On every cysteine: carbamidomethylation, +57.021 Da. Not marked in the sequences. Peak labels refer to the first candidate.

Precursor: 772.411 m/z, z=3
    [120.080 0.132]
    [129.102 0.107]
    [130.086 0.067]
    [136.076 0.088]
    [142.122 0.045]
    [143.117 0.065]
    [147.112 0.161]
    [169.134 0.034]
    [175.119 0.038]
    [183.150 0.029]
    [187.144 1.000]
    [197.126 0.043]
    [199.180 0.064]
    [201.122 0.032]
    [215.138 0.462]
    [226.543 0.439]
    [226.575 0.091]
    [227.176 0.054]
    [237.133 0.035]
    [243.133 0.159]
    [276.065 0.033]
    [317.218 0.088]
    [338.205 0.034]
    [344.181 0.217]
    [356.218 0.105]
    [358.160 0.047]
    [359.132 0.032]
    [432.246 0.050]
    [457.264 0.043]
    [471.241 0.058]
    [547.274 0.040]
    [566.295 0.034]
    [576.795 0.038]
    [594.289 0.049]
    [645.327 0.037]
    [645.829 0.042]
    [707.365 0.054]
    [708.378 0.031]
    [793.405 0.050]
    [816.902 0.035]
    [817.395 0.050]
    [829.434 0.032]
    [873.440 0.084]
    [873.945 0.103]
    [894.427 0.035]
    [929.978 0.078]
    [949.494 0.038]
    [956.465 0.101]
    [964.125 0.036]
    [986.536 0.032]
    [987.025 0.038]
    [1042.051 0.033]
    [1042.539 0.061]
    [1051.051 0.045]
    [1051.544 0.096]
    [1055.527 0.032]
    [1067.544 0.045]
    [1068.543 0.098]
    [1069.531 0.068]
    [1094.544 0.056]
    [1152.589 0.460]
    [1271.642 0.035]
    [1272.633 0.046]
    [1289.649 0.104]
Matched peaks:
imm(F) 120.080
y1-H2O 129.102
y1-NH3 130.086
imm(Y) 136.076
y1 147.112
a2 187.144
b2-H2O 197.126
IL-CO internal 199.180
b2 215.138
IL internal 227.176
VH internal 237.133
IE internal 243.133
y3 317.218
IEI-H2O internal 338.205
b3 344.181
IEI internal 356.218
LED internal 358.160
y4 432.246
b4 457.264
LLED internal 471.241
y5 547.274
y10++ 576.795
y11++ 645.327
y11++ 13C 645.829
y7 793.405
y14++ 816.902
y15++ 873.440
y15++ 13C 873.945
y16++ 929.978
y8 956.465
y17++ 986.536
y18-H2O++ 1042.051
y18-NH3++ 1042.539
y18++ 1051.051
y18++ 13C 1051.544
y9 1055.527
y10 1152.589
y11-H2O 1271.642
y11-NH3 1272.633
y11 1289.649
Shortlist: {"TIEILLEDVHPVYFVDDGIK": "99%"}
Modified residues: none; Monoisotopic mass: 2314.2097 Da; Matched intensity: 75%; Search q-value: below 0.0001; Source protein: Carbohydrate ABC transporter membrane protein 2, CUT1 family (Ferpe_0195, H9UA03); Residues: 465-484; Organism: Fervidobacterium pennivorans; Observed mass: 2314.211 Da

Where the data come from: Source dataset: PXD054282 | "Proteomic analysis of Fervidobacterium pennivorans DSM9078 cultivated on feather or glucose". Origin (species): Fervidobacterium pennivorans DSM 9078. Peptides were generated by digestion with trypsin. Run on Orbitrap Exploris 480.